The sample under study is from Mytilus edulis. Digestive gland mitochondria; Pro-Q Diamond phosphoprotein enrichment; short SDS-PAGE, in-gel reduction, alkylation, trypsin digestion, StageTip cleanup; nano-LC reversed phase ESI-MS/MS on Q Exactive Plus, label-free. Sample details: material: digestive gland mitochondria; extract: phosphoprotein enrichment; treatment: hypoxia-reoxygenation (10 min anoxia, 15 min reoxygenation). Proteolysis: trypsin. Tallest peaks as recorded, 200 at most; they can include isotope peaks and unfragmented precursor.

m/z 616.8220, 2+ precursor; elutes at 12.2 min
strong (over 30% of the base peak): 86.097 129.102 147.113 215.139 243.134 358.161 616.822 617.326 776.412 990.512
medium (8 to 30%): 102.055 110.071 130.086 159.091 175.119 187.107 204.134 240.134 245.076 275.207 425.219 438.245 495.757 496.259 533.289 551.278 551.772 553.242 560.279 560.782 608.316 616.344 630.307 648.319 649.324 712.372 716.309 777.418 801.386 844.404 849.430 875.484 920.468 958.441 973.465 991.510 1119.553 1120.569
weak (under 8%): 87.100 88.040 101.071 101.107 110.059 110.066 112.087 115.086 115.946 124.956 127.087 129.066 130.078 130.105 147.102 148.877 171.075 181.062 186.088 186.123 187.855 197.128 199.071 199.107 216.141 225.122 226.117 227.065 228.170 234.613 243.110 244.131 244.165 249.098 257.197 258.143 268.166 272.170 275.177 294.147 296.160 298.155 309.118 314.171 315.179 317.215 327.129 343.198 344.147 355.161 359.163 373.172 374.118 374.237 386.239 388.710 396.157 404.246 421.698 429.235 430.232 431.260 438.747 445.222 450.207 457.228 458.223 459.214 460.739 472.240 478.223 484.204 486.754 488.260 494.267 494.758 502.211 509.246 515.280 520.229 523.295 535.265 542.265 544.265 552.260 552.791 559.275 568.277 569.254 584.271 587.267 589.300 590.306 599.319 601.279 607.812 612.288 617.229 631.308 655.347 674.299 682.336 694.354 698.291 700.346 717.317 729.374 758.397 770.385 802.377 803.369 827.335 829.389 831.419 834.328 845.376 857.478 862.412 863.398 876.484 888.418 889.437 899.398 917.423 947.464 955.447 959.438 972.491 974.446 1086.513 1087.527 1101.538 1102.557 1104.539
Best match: IEDVKDEEKK
How sure: confident
Elemental formula: C52H89N13O21
Mass error: -0.1 ppm
Matched intensity: 68%
Bonds covered: 9 of 9
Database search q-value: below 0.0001
Organism: Mytilus edulis
Observed mass: 1231.629 Da
Order not shown by the fragments: none
Identified fragments: 129.102 [y1-H2O], 86.097 [immonium L/I], 617.326 [p(2+) 13C], 215.139 [a2], 616.822 [p(2+)], 358.161 [b3], 990.512 [y8], 243.134 [b2], 147.113 [y1], 776.412 [y6], 648.319 [y5], 991.510 [y8 13C], 130.086 [y1-NH3], 275.207 [y2], 495.757 [y8(2+)], 875.484 [y7], 560.279 [y9(2+)], 496.259 [y8(2+) 13C], 1119.553 [y9], 630.307 [y5-H2O], 551.278 [y9-H2O(2+)], 438.245 [y7(2+)], 533.289 [y4], 240.134 [int(EK-H2O)], 560.782 [y9(2+) 13C], 551.772 [y9-NH3(2+)], 958.441 [b8], 777.418 [y6 13C], 102.055 [immonium E], 649.324 [y5 13C], 245.076 [int(ED)], 429.235 [y7-H2O(2+)], 876.484 [y7 13C], 700.346 [b6], 404.246 [y3], 829.389 [b7], 502.211 [int(KDEE)], 972.491 [y8-H2O], 388.710 [y6(2+)], 457.228 [b4], 258.143 [int(EK)], 101.107 [immonium K], 130.105 [y1-H2O 13C], 244.131 [int(KD)], 515.280 [y4-H2O], 631.308 [y5-H2O 13C], 359.163 [b3 13C], 607.812 [p-H2O(2+)], 1101.538 [y9-H2O], 959.438 [b8 13C], 386.239 [y3-H2O], 225.122 [b2-H2O], 87.100 [immonium L/I 13C], 216.141 [a2 13C], 228.170 [int(VK)], 257.197 [y2-H2O], 758.397 [y6-H2O], 374.118 [int(DEE)], 486.754 [y8-H2O(2+)], 458.223 [int(DVKD)], 472.240 [int(EDVK)], 857.478 [y7-H2O], 682.336 [b6-H2O], 343.198 [int(DVK)], 344.147 [int(EDV)], 355.161 [int(KDE-H2O)], 438.747 [y7(2+) 13C], 227.065 [int(ED-H2O)], 373.172 [int(KDE)], 88.040 [immonium D]